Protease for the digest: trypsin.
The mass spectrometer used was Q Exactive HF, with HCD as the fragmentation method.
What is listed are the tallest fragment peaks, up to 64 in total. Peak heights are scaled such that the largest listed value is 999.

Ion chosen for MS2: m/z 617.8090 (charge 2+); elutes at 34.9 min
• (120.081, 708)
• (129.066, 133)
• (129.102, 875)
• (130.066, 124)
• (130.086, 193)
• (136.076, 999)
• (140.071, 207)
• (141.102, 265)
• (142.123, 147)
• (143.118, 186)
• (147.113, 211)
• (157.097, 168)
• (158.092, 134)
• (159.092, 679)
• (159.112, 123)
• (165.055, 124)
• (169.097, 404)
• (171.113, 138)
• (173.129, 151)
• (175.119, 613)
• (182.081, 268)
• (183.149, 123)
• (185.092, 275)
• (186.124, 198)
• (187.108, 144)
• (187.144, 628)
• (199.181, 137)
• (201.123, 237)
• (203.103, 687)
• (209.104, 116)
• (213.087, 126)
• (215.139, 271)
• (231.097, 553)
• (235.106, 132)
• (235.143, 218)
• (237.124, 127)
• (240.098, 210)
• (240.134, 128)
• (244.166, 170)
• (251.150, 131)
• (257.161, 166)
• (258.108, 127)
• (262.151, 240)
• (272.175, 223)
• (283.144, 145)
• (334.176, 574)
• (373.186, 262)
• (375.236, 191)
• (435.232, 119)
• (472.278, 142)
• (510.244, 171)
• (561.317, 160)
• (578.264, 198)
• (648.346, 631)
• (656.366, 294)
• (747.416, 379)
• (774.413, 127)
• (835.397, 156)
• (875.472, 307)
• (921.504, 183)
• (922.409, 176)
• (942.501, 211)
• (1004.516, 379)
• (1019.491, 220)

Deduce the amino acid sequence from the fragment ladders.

Neutral mass 1233.603 Da (precursor m/z 617.8090, 2+).

y series | from C-terminus | start H2O + H+ (19.018):
y1 175.119: +156.101 = R
y2 262.151: +87.032 = S
y3 375.236: +113.085 = L/I
y4 561.317: +186.081 = W
y5 648.346: +87.029 = S
y6 747.416: +99.070 = V
y7 875.472: +128.056 = Q
y8 1004.516: +129.044 = E
End of the y ladder to MH+: 230.09 = tentatively E + T, or M + V, order unknown

From these steps alone: {230.09}EQVSWLSR. Each L may be isoleucine.

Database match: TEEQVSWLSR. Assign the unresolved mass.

230.09 = TE (calculated 230.090)
Total: 1233.599 Da calculated, 1233.603 Da from the precursor.

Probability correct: 99%
Ion assignments:
* 175.119 = y1 +R
* 262.151 = y2 +S
* 375.236 = y3 +L
* 561.317 = y4 +W
* 648.346 = y5 +S
* 747.416 = y6 +V
* 875.472 = y7 +Q
* 1004.516 = y8 +E
* 231.097 = b2 +TE
* 158.092 = y1-NH3
* 213.087 = b2-H2O
* 203.103 = a2
* 373.186 = internal VSW
* 159.092 = Imm-W